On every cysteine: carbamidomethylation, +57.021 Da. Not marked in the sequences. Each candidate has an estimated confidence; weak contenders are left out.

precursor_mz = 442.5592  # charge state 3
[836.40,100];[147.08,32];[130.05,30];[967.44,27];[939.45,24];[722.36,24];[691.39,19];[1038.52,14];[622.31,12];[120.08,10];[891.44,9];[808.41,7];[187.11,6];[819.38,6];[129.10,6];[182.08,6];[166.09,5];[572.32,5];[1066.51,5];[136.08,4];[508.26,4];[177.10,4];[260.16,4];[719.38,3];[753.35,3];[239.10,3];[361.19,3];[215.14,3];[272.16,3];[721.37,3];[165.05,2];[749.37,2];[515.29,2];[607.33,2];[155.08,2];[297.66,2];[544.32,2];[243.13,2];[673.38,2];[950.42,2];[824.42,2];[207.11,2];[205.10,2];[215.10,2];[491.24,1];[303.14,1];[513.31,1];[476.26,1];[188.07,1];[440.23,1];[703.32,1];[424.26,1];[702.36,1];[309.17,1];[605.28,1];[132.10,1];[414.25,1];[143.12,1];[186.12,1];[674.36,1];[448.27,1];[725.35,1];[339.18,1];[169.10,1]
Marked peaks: y1-NH3+ 130.05; y1+ 147.08; a2+ 187.11; b2+ 215.10; y2-NH3+ 243.13; y2+ 260.16; b4-NH3+ 491.24; b4+ 508.26; b5+ 607.33; b6+ 722.36; a7+ 808.41; b7-NH3+ 819.38; b7+ 836.40; a8+ 939.45; b8-NH3+ 950.42; b8+ 967.44; a9+ 1038.52; b9+ 1066.51
Assignment: DVHRVDNMVIQ (99%)
Modified residues: none
Molecular formula: C55H92N18O18S
Theoretical neutral mass: 1324.6558 Da
Intensity explained: 67%
Source protein: Nucleolar protein 56 (nol-56, Q21276)
Residues: 163-173

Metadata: The origin of the sample is Caenorhabditis elegans. Digestion: chymotrypsin.